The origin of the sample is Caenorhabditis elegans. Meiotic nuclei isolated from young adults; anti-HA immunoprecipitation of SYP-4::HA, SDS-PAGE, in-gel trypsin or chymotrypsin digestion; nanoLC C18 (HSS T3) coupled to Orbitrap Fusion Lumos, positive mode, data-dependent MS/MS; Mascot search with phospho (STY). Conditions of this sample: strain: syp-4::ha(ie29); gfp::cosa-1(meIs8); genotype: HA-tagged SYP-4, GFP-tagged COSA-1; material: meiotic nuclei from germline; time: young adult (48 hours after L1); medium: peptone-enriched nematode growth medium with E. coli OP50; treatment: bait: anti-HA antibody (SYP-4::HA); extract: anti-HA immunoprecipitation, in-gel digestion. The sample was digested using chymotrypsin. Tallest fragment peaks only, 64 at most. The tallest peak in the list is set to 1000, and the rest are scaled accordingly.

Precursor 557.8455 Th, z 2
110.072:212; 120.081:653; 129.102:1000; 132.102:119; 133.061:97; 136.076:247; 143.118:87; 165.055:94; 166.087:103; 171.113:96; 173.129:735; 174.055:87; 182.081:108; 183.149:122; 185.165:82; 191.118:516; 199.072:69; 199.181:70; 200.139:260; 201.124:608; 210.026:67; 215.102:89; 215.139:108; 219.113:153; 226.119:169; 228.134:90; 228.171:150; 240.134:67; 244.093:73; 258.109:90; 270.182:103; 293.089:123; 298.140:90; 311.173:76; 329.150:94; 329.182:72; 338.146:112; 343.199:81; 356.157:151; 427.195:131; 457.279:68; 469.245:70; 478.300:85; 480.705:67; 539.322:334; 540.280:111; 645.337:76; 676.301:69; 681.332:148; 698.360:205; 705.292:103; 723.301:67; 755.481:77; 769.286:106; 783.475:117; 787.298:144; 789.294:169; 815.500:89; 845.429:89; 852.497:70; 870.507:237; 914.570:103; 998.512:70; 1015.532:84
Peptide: SIVKEAKNIL
Probability: 70%
Fragment ions:
| m/z | ion |
|---|---|
| 173.129 | a2 |
| 201.124 | b2 |
| 539.322 | b5-H2O |
| 870.507 | b8 |
| 132.102 | y1 |
| 914.570 | y8 |
| 815.500 | y7 |
| 311.173 | int(KEA-H2O) |
| 329.182 | int(KEA) |
| 852.497 | b8-H2O |
| 457.279 | int(KEAK) |